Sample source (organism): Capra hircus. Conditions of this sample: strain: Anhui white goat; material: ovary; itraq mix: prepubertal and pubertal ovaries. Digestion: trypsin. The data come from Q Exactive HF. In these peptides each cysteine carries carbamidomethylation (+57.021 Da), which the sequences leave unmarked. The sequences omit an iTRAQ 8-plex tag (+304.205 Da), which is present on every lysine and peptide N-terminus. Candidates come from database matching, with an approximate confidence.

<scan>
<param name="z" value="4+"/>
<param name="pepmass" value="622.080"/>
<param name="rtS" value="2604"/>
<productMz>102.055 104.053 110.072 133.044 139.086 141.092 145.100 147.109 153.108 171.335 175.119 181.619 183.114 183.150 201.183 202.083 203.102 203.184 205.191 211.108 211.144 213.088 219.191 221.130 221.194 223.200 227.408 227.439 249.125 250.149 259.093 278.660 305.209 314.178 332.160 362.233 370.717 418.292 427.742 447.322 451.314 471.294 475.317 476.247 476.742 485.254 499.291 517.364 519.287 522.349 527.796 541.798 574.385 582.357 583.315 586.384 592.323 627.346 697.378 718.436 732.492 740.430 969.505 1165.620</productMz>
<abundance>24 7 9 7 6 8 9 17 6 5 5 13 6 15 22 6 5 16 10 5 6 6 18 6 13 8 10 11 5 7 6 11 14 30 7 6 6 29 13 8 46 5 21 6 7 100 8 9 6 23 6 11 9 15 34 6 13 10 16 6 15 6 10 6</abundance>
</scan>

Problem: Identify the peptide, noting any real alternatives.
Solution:
- GHGAINDLTFTEEVDMK	fairly high

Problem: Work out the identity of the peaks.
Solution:
- y1+, 451.314
- y2+, 582.357
- y3+, 697.378
- b1+, 362.233
- b2+, 499.291
- b2++, 250.149
- b3++, 278.660
- b4+, 627.346
- b4++, 314.178
- b5+, 740.430
- b5++, 370.717
- b6++, 427.742
- b7+, 969.505
- b7++, 485.254
- b8++, 541.798
- b9++, 592.323
- b7-H2O++, 476.247
- b7-NH3++, 476.742
- b9-H2O+, 1165.620
- b9-H2O++, 583.315
- a2+, 471.294
- internal-EE, 259.093
- E immonium, 102.055
- M immonium, 104.053
- H immonium, 110.072
- intact tag, 305.209

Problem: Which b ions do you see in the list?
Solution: b1, b2, b3, b4, b5, b6, b7, b8 and b9.